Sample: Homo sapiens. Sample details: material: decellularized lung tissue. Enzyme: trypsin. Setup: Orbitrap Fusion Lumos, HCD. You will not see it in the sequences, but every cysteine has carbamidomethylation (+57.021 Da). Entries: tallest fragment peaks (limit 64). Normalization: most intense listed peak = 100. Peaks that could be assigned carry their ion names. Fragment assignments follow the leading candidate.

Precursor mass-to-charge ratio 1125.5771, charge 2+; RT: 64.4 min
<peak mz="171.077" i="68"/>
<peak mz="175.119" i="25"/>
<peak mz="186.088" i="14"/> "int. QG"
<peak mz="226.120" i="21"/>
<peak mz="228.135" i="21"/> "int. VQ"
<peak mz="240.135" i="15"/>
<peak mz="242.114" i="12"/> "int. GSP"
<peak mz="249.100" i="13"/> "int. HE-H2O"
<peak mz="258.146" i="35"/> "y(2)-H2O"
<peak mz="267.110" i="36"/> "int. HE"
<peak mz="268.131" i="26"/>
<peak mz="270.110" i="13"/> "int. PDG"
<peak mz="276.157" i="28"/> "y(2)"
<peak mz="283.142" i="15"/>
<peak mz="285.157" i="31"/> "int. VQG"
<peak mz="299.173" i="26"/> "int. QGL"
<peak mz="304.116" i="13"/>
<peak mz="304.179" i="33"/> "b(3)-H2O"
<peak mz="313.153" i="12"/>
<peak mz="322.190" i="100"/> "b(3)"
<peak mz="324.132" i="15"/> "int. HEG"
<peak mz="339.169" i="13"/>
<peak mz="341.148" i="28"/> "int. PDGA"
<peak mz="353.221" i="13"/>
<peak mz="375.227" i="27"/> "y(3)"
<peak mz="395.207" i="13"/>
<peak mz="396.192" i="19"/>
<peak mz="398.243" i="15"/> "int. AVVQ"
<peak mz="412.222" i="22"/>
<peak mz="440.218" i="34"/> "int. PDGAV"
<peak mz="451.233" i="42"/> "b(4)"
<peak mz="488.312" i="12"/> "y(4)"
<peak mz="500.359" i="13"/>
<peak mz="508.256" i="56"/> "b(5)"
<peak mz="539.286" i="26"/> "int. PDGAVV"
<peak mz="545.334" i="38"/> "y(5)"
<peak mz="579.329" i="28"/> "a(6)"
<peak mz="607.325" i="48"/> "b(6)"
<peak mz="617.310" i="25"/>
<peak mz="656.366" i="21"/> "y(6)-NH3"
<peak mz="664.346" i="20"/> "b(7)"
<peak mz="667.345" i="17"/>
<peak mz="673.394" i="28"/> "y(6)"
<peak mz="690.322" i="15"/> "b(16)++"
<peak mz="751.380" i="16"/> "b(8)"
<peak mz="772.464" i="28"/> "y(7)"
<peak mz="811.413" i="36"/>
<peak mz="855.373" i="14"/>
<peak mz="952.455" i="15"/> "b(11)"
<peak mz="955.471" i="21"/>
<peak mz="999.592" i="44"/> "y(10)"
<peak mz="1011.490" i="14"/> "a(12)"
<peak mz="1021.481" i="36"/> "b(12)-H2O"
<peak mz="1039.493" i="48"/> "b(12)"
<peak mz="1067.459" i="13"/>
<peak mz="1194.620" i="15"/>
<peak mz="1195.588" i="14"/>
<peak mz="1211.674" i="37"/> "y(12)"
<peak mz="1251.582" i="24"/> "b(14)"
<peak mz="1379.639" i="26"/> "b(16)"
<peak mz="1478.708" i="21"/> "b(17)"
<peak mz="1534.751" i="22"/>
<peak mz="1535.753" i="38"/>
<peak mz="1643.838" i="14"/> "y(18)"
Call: ALHEGVGSGSGSPDGAVVQGLVEK
Confidence in the match: firm
PTMs: none | Theoretical neutral mass: 2249.1288 Da | Intensity explained: 69% | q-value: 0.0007 | Protein match: Laminin subunit gamma-2 (LAMC2, Q13753) | Position in protein: 796-819 | Taxon: Homo sapiens | Precursor neutral mass: 2249.140 Da | Stretches of unproven order: A1-H3, G9-G11, P13-D14, G15-A16, E23-K24